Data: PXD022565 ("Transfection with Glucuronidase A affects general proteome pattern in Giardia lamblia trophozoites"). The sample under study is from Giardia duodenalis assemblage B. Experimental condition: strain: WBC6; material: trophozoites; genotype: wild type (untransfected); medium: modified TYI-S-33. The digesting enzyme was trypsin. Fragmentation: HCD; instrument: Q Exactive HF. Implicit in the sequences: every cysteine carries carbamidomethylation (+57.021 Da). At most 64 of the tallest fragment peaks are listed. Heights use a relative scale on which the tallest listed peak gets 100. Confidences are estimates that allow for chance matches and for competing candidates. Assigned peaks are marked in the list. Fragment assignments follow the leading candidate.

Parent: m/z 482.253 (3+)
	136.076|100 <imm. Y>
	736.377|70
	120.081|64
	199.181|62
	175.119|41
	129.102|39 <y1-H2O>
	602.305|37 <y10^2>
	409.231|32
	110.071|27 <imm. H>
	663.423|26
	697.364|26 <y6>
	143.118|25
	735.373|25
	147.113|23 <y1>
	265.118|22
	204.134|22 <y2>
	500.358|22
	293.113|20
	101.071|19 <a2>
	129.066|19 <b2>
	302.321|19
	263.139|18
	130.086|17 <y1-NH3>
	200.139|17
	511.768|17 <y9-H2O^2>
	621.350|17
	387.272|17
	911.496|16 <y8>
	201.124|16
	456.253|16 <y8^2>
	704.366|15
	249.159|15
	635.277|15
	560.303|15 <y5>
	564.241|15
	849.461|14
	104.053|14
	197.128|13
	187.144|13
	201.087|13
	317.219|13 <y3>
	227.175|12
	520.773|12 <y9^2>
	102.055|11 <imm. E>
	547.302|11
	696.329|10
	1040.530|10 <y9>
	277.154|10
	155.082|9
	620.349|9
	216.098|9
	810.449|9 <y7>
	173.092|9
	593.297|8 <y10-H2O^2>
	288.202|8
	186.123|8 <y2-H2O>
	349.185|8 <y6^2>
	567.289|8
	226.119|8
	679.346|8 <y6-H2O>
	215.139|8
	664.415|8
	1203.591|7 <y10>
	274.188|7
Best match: AGIYETLHNELGK
ID confidence: 0.70
Competing matches: AGIYETLHNEIGK [0.30]
Measured neutral mass: 1443.737 Da